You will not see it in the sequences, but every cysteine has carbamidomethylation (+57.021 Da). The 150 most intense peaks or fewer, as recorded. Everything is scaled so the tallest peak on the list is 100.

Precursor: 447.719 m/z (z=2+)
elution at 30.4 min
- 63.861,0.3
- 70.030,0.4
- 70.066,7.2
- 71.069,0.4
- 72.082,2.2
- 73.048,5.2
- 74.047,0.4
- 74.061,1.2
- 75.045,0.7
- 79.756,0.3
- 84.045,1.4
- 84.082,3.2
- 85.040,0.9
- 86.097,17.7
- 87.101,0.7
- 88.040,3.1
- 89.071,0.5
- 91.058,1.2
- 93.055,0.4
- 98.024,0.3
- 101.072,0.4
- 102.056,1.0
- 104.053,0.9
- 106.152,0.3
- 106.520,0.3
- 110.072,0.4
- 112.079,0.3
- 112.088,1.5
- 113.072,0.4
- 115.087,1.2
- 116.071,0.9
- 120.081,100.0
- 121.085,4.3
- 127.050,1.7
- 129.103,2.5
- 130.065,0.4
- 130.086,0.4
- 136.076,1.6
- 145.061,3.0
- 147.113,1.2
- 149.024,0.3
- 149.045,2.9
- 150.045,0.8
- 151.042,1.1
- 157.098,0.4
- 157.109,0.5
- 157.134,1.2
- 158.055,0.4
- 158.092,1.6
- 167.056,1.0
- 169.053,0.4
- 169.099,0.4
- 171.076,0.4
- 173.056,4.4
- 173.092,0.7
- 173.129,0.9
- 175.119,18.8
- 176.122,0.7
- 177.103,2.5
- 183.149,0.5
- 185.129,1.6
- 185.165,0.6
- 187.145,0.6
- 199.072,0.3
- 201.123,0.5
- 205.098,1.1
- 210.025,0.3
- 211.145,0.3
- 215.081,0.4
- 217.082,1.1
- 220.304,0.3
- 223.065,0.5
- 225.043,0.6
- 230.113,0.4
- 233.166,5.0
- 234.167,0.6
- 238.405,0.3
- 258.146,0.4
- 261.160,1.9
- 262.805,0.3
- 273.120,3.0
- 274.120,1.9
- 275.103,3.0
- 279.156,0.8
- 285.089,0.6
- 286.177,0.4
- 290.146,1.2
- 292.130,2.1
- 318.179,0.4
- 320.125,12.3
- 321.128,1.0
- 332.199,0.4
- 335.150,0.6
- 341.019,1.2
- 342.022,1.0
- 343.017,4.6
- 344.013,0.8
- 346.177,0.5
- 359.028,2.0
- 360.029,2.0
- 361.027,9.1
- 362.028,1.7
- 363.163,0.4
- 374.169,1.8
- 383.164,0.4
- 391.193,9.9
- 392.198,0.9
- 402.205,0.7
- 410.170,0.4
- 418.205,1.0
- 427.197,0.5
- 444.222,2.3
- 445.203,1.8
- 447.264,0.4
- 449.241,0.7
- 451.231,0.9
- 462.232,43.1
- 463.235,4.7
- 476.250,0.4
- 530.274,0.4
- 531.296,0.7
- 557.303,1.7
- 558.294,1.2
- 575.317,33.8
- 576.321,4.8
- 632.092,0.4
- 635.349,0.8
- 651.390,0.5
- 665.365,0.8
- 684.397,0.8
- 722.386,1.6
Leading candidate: DGFLATDR
Confidence: 0.99
PTMs: none
Molecular formula: C38H59N11O14
Backbone bonds with an ion: 6 of 7
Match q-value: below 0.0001
Source protein: Protein phosphatase 2C homolog 2 (FUG_LOCUS35054, A0A2H3FTD4)
Protein's organism: Gibberella zeae
Annotation: y1 (175.119), y2 (290.146), y3 (391.193), y4 (462.232), y5 (575.317), y6 (722.386), b2 (173.056), b3 (320.125), y1-H2O (157.109), y1-NH3 (158.092), y2-NH3 (273.120), y3-NH3 (374.169), y4-H2O (444.222), y4-NH3 (445.203), y5-H2O (557.303), y5-NH3 (558.294), y5-H2O^2 (279.156), a1 (88.040), a2 (145.061), a3 (292.130), internal LA-CO (157.134), internal AT (173.092), internal GF-CO (177.103), internal LA (185.129), internal TD-H2O (199.072), internal GF (205.098), internal TD (217.082), internal FL-CO (233.166), internal FL (261.160), internal LAT (286.177), internal FLA (332.199), Imm-T (74.061), Imm-L/I (86.097), Imm-R-NH3 (112.088), Imm-F (120.081), Imm-L/I isotope (87.101), Imm-F isotope (121.085), y1 isotope (176.122), internal FL-CO isotope (234.167), b3 isotope (321.128), y3 isotope (392.198), y4 isotope (463.235), y5 isotope (576.321)

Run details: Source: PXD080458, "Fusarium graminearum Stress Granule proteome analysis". The sample originates from Fusarium graminearum. The sample: extract: stress granule-enriched fraction. Protein cleavage by trypsin. The instrument in this experiment was Q Exactive.